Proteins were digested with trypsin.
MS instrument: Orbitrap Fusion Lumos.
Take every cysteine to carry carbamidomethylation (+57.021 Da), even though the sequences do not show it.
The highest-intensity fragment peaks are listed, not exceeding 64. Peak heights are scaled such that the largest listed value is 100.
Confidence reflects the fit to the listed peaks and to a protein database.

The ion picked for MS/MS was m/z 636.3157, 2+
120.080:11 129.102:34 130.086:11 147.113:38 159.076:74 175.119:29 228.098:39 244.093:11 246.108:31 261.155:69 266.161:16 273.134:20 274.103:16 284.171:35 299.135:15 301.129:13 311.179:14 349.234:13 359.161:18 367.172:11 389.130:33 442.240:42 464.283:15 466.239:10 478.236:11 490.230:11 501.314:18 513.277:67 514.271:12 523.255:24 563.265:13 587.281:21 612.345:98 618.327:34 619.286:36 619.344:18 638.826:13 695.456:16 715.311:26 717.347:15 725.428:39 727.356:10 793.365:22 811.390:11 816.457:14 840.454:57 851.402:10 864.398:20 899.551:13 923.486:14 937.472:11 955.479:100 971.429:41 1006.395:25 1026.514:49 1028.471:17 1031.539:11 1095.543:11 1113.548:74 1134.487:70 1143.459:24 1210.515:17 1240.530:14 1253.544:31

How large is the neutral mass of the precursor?
By the relation M = (m/z − 1.00728) × 2, M is 1270.617 Da.

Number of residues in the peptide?
Residues: 13.

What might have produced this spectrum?
* SASADDIVAGTHK: confident

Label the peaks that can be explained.
129.102 is y_1-18; 130.086 is y_1-17; 147.113 is y_1; 159.076 is b_2; 228.098 is b_3-18; 246.108 is b_3; 266.161 is y_2-18; 274.103 is internal SAD; 284.171 is y_2; 299.135 is b_4-18; 367.172 is internal AGTH; 389.130 is internal SADD; 442.240 is y_4; 513.277 is y_5; 563.265 is b_12^2; 612.345 is y_6; 725.428 is y_7; 840.454 is y_8; 937.472 is y_9-18; 955.479 is y_9; 1026.514 is y_10; 1095.543 is y_11-18; 1113.548 is y_11